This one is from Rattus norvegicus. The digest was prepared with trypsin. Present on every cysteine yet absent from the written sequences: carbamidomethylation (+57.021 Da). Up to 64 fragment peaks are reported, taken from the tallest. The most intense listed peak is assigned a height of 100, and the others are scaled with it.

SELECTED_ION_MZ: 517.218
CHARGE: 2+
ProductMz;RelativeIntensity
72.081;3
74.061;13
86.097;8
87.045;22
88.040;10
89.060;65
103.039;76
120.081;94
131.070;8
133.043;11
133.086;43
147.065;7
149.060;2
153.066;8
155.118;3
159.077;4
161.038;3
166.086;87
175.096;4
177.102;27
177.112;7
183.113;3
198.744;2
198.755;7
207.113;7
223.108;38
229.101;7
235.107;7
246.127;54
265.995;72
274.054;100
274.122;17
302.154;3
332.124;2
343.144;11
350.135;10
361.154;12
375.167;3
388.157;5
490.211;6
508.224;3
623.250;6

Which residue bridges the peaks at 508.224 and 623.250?
They sit 115.026 apart, and that matches aspartate (D) (residue mass 115.027).

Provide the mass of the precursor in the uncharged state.
That works out to 1032.421 Da: (m/z − 1.00728) × 2.

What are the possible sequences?
1. CISFDSTGF: almost certain

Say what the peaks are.
74.061 is T immonium | 86.097 is L/I immonium | 88.040 is D immonium | 120.081 is F immonium | 133.043 is a1 | 166.086 is y1 | 223.108 is y2 | 246.127 is a2 | 274.122 is b2 | 332.124 is int. SFD-H2O | 343.144 is b3-H2O | 350.135 is int. SFD | 361.154 is b3 | 490.211 is b4-H2O | 508.224 is b4 | 623.250 is b5